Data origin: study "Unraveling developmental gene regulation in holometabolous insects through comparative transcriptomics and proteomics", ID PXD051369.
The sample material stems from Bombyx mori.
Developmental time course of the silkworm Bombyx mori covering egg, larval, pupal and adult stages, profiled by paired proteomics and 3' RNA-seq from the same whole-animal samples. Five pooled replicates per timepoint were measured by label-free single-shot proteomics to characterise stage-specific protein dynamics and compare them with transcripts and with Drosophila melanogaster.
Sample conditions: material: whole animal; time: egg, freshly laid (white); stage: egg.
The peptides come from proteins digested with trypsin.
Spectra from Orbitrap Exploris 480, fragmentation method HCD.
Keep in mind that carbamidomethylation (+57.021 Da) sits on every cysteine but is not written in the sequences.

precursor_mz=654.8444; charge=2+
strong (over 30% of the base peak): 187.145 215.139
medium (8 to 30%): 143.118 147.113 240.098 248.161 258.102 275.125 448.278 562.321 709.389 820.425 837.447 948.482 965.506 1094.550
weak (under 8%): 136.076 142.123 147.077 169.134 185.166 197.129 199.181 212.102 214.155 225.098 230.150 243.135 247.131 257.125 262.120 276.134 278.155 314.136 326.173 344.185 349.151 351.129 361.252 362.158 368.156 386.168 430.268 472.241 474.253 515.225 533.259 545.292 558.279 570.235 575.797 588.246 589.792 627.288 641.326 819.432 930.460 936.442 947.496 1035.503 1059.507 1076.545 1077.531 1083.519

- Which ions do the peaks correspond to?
  a2 187.145, b2 215.139, y9 1094.550, y6 709.389, y7 837.447, y5 562.321, y2 248.161, y8 965.506, y8-NH3 948.482, y1 147.113, y4 448.278, y7-NH3 820.425, EQQ-H2O internal 368.156, y9-NH3 1077.531, y9-H2O 1076.545, b3 344.185, QQ internal 257.125, LE internal 243.135, y8-H2O 947.496, y5-NH3 545.292, y7-H2O 819.432, y8-H2O^2 474.253, b2-H2O 197.129, QF internal 276.134, b4 472.241, EQQ internal 386.168, y2-H2O 230.150, b3-H2O 326.173, FNS internal 349.151, FN internal 262.120, y4-H2O 430.268

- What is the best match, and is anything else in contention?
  {"TLEQQFNSLTK": "99%"}

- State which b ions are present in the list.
  b2, b3 and b4.

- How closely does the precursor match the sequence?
  A theoretical m/z of 654.8433 puts the error at +1.6 ppm.

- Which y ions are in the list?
  y1, y2, y4, y5, y6, y7, y8 and y9.